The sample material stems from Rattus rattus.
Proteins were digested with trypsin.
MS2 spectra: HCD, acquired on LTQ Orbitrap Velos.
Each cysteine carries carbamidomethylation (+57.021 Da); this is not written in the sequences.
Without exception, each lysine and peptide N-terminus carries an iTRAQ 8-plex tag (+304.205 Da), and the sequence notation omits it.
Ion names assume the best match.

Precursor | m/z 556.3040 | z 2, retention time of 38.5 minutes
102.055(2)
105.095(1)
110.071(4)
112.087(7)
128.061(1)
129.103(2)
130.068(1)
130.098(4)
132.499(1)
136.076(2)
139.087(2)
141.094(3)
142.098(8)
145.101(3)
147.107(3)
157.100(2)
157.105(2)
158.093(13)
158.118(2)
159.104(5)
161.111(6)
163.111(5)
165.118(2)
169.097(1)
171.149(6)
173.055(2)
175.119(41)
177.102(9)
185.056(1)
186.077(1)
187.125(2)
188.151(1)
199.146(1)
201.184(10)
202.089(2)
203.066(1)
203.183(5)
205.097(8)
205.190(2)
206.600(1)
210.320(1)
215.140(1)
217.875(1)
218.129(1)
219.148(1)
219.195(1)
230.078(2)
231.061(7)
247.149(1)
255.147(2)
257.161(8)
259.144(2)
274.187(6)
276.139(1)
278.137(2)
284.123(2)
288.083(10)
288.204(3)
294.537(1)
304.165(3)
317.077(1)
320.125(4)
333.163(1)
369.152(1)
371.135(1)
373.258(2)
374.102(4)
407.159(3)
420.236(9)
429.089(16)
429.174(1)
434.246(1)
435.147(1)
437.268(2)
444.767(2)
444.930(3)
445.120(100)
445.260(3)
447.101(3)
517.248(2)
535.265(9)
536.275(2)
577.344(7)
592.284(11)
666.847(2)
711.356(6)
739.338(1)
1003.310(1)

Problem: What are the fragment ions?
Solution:
y1 +R	175.12
y2 +V	274.19
y3 +V	373.26
y5 +GF	577.34
b1 +D	420.24
b2 +D	535.27
b3 +G	592.28
b4 +F	739.34
y1-H2O	157.11
y1-NH3	158.09
y2-NH3	257.16
b2-H2O	517.25
a4	711.36
internal-GFV	304.17
internal-DGF	320.13
imm R-NH3	112.09
b2 13C	536.28

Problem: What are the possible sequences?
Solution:
  DDGFVVR, almost certain, 99%

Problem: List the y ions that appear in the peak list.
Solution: y1, y2, y3 and y5.